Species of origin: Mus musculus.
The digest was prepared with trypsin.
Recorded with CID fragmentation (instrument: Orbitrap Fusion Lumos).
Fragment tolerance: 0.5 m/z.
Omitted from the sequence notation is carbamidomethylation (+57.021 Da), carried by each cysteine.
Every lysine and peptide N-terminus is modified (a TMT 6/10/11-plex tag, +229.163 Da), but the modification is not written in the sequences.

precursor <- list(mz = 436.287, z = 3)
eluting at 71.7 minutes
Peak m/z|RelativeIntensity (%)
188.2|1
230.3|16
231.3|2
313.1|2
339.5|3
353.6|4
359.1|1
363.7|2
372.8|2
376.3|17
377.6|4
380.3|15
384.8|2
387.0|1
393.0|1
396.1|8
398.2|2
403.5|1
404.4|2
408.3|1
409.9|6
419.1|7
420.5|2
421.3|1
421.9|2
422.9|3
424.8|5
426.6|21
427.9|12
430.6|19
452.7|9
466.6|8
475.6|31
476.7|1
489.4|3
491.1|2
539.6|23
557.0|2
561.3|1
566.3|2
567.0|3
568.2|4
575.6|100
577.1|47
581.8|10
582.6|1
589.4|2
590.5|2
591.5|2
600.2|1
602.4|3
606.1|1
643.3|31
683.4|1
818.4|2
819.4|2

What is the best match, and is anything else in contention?
FISQLLK 0.85

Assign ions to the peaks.
- y(1), 376.3
- y(2), 489.4
- y(3), 602.4
- precursor-H2O+++, 430.6

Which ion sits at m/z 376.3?
Peak m/z 376.3 -> y(1): the last residue (K), charge 1+.

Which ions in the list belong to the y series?
y1, y2 and y3.